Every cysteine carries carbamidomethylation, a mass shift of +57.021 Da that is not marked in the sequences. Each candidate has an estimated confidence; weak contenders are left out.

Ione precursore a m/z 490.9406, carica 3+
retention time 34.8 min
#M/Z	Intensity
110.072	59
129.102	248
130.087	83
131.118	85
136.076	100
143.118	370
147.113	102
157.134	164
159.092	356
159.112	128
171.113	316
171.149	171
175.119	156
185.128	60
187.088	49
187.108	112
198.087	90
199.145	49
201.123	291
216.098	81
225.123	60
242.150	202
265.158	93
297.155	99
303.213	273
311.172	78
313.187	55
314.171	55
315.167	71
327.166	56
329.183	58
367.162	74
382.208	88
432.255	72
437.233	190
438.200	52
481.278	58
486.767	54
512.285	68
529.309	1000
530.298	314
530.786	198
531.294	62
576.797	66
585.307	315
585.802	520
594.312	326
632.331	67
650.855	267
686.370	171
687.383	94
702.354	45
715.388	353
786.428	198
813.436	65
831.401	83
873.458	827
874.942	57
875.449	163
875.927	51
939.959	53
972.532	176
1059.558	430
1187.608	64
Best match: VAIQSVSAWPEKR (very strong)
Modified residues: none; Elemental formula: C66H107N19O19; Precursor error: +0.6 ppm; Intensity explained: 73%; Cleavages seen: 12 of 12; Protein match: Cytosolic non-specific dipeptidase (CNDP2, Q96KP4); Location: 26-38; Protein's organism: Homo sapiens; Precursor neutral mass: 1469.800 Da
Fragment assignments:
a(2)	143.118
int. AI-CO	157.134
W immonium	159.092
int. SV-CO	159.112
b(2)	171.113
y(1)	175.119
int. AI	185.128
int. SV	187.108
int. QS-H2O	198.087
int. QS	216.098
int. IQ	242.150
y(4)++	265.158
int. QSV-H2O	297.155
y(2)	303.213
int. IQS-H2O	311.172
int. AIQ	313.187
int. QSV	315.167
int. IQS	329.183
y(3)	432.255
y(7)++	437.233
b(5)-H2O	481.278
y(8)++	486.767
y(4)-NH3	512.285
y(4)	529.309
y(10)-H2O++	585.307
y(10)-NH3++	585.802
y(10)++	594.312
y(11)++	650.855
y(12)++	686.370
y(5)	715.388
y(6)	786.428
y(7)	873.458
y(8)	972.532
y(9)	1059.558
y(10)	1187.608

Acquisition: Biological source: Homo sapiens. Fragmentation: HCD.